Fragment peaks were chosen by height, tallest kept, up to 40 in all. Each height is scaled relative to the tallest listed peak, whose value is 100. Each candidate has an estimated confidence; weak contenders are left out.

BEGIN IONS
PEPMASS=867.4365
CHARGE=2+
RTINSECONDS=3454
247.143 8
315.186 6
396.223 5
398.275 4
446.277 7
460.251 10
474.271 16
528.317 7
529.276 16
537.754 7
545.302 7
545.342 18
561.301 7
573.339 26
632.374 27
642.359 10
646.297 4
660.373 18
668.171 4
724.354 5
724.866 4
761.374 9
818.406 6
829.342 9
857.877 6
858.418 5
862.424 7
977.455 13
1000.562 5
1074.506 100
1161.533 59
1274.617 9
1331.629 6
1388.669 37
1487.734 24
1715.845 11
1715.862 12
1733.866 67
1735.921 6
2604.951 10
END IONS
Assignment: VFVGGLSPDTSEEQIR
Probability: 0.99
Modifications: none | Monoisotopic mass: 1732.8632 Da | Mass error: -2.7 ppm | Share of listed intensity explained: 76% | Bonds covered: 10 of 15 | Precursor neutral mass: 1732.858 Da | Order not fixed by the main ion series: V1-F2, S11-E12, E13-R16
Explained peaks:
| m/z | ion |
|---|---|
| 545.302 | y4 |
| 761.374 | y6 |
| 862.424 | y7 |
| 977.455 | y8 |
| 1074.506 | y9 |
| 537.754 | y9++ |
| 1161.533 | y10 |
| 1274.617 | y11 |
| 1331.629 | y12 |
| 1388.669 | y13 |
| 1487.734 | y14 |
| 247.143 | b2 |
| 460.251 | b5 |
| 573.339 | b6 |
| 660.373 | b7 |
| 642.359 | b7-H2O |
| 545.342 | a6 |
| 632.374 | a7 |
| 858.418 | parent-H2O++ |
| 1733.866 | parent |

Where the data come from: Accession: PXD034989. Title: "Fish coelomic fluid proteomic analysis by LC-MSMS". Peptides were produced with trypsin as the protease. The instrument used was timsTOF Pro.